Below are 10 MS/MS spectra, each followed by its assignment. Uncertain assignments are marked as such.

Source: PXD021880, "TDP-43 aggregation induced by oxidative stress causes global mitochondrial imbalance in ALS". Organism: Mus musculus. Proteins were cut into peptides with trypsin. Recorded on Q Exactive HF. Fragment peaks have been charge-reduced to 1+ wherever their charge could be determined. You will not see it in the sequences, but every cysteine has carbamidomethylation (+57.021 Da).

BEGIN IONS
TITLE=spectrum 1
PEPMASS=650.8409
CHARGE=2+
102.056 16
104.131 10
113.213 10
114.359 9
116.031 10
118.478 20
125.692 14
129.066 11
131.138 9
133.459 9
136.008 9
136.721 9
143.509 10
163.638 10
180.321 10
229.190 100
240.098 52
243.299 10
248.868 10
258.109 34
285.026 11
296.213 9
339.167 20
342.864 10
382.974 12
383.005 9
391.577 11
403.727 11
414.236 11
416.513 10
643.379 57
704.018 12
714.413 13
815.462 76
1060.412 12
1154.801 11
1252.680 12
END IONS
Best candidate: EQVETAPQASLK (90%)
Intensity explained: 39%
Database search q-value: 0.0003
Source protein: Histone-lysine N-methyltransferase NSD3 (Nsd3, Q6P2L6)
Protein positions: 602-613
What each peak is: 102.06 a1 | 240.10 b2-H2O | 258.11 b2 | 339.17 b3-H2O | 643.38 y6 | 714.41 y7 | 815.46 y8

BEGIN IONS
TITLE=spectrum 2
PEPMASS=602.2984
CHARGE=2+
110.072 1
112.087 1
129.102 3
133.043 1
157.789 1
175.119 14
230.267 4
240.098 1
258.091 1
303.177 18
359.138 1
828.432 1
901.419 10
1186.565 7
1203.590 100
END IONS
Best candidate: CPTSGRLEQR (90%)
Intensity explained: 89%
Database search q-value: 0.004
What each peak is: 112.09 imm R-NH3 | 133.04 a1 | 175.12 y1 | 258.09 b2 | 303.18 y2 | 359.14 b3 | 828.43 y7-NH3 | 901.42 b8 | 1203.59 precursor

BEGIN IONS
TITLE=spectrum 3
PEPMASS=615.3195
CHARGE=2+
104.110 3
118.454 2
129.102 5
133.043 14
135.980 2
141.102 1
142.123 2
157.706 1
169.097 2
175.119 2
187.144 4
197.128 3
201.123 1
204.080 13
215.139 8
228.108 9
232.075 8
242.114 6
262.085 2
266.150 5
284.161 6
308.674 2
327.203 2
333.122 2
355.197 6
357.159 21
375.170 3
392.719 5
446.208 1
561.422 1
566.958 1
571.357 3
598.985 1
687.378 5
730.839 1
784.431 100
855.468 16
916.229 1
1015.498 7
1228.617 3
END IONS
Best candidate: LTCAPAPSGSLR (99%)
Intensity explained: 83%
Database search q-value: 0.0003
Source protein: DNA-directed RNA polymerase I subunit RPA34 (Polr1g, Q76KJ5)
Protein positions: 105-116
What each peak is: 133.04 imm C(cam) | 141.10 internal AP-CO | 169.10 internal AP | 175.12 y1 | 187.14 a2 | 197.13 b2-H2O | 201.12 internal SL | 204.08 internal CA-CO | 215.14 b2 | 232.08 internal CA | 242.11 internal PSG | 262.09 internal TC | 266.15 internal PAP | 308.67 y6++ | 333.12 internal TCA | 357.16 b3-H2O | 375.17 b3 | 392.72 y8++ | 446.21 b4 | 687.38 y7 | 784.43 y8 | 855.47 y9 | 1015.50 y10

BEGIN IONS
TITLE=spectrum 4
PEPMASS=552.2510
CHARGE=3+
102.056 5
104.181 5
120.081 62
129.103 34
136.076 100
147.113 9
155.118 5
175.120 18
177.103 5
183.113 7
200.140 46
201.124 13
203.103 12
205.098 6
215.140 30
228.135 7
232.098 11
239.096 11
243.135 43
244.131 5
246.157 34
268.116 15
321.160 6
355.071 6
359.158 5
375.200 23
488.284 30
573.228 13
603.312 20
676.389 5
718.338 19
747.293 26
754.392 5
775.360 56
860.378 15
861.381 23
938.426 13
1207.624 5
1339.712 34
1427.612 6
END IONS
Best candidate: NLDKDMYGDDLEAR (99%)
Intensity explained: 58%
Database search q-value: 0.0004
Source protein: SNW domain-containing protein 1 (Snw1, Q9CSN1)
Protein positions: 453-466
What each peak is: 102.06 imm E | 136.08 imm Y | 175.12 y1 | 200.14 a2 | 215.14 internal LE-CO | 228.14 b2 | 243.14 internal LE | 244.13 internal DK | 246.16 y2 | 359.16 internal DKD | 375.20 y3 | 488.28 y4 | 603.31 y5 | 718.34 y6 | 775.36 y7 | 938.43 y8 | 1427.61 y12

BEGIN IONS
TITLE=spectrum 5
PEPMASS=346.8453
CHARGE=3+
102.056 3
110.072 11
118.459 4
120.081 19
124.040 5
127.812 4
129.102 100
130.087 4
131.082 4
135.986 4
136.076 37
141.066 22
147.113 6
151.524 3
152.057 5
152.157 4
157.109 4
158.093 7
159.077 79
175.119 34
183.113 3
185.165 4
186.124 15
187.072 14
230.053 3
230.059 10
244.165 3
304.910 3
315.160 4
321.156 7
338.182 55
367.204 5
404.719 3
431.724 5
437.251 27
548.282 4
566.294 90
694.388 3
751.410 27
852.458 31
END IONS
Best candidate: DATGKEVYR (99%)
Intensity explained: 66%
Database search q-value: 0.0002
Source protein: Glycine dehydrogenase (decarboxylating), mitochondrial (Gldc, Q91W43)
Protein positions: 359-367
What each peak is: 102.06 imm E | 136.08 imm Y | 157.11 y1-H2O | 158.09 y1-NH3 | 159.08 a2 | 175.12 y1 | 186.12 internal GK | 187.07 b2 | 321.16 y2-NH3 | 338.18 y2 | 367.20 y6-H2O++ | 437.25 y3 | 548.28 y4-H2O | 566.29 y4 | 694.39 y5 | 751.41 y6 | 852.46 y7

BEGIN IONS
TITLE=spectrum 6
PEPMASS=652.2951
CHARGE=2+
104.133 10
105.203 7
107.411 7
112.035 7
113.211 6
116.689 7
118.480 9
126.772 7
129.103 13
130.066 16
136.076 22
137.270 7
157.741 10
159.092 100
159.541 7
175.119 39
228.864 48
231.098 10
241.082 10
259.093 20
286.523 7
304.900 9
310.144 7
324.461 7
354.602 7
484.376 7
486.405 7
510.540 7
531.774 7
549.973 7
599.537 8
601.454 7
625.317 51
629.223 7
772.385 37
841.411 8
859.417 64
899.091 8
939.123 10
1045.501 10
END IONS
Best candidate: EEWSFGAQGHR (99%)
Intensity explained: 54%
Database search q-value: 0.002
Source protein: BCLAF1 and THRAP3 family member 3 (Bclaf3, A2AG58)
Protein positions: 270-280
What each peak is: 159.09 imm W | 175.12 y1 | 231.10 a2 | 241.08 b2-H2O | 259.09 b2 | 625.32 y6 | 772.39 y7 | 841.41 y8-H2O | 859.42 y8 | 1045.50 y9

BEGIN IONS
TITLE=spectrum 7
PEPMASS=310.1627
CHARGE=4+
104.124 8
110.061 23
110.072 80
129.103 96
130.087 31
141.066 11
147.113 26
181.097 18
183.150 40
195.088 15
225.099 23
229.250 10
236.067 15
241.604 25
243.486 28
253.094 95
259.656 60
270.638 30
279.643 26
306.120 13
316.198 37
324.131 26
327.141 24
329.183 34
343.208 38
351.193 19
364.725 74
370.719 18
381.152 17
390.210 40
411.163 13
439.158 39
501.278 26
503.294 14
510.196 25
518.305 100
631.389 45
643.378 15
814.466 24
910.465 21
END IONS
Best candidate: ADHGEPIGRGTK (99%)
Intensity explained: 66%
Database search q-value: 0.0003
Source protein: Heat shock protein HSP 90-beta (Hsp90ab1, P11499)
Protein positions: 169-180
What each peak is: 110.07 imm H | 129.10 y1-H2O | 130.09 y1-NH3 | 147.11 y1 | 195.09 internal HG | 225.10 internal DH-CO | 243.49 y7+++ | 253.09 internal DH | 259.66 y5++ | 306.12 b3-H2O | 316.20 y6++ | 324.13 b3 | 351.19 y10+++ | 364.73 y7++ | 381.15 b4 | 439.16 internal DHGE | 501.28 y5-NH3 | 510.20 b5 | 518.31 y5 | 631.39 y6

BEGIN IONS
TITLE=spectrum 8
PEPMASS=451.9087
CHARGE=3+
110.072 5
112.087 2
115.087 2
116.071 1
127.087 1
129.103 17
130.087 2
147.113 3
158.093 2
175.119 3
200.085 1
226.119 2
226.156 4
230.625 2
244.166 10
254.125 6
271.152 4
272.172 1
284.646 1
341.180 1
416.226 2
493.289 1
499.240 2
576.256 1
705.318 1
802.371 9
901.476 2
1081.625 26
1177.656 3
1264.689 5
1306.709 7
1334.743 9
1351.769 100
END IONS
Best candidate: SKSQHAADTALPK (90%)
Intensity explained: 19%
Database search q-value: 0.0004
Source protein: Treacle protein (Tcof1, O08784)
Protein positions: 1091-1103
What each peak is: 110.07 imm H | 129.10 y1-H2O | 130.09 y1-NH3 | 147.11 y1 | 226.16 y2-H2O | 244.17 y2 | 284.65 b5++ | 499.24 b10++

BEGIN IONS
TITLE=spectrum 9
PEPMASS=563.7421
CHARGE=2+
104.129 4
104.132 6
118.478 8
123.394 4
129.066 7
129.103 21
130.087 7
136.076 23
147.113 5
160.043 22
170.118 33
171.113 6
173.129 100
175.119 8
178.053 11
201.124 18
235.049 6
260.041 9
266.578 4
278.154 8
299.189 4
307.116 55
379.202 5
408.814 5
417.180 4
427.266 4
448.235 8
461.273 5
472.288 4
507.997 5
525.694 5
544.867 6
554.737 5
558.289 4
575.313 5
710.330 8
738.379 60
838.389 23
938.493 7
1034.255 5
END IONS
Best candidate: QCQFDICR (90%)
Intensity explained: 10%
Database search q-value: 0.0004
Source protein: C3H1-type domain-containing protein (Zc3h7a, Q3UBH9)
Protein positions: 628-635
What each peak is: 175.12 y1 | 448.24 y3 | 554.74 precursor-H2O++ | 710.33 y5 | 838.39 y6

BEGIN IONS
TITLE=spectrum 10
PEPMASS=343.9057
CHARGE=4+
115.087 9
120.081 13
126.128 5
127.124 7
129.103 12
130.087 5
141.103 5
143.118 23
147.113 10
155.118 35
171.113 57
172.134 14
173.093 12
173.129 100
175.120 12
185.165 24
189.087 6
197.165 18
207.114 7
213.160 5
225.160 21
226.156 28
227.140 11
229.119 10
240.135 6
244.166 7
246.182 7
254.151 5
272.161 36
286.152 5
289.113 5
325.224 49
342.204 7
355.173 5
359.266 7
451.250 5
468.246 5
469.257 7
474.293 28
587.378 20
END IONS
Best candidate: VAEEYQDSFER (60%)
What each peak is: 120.08 imm F | 143.12 a2 | 171.11 b2 | 175.12 y1 | 272.16 a3 | 286.15 y2-H2O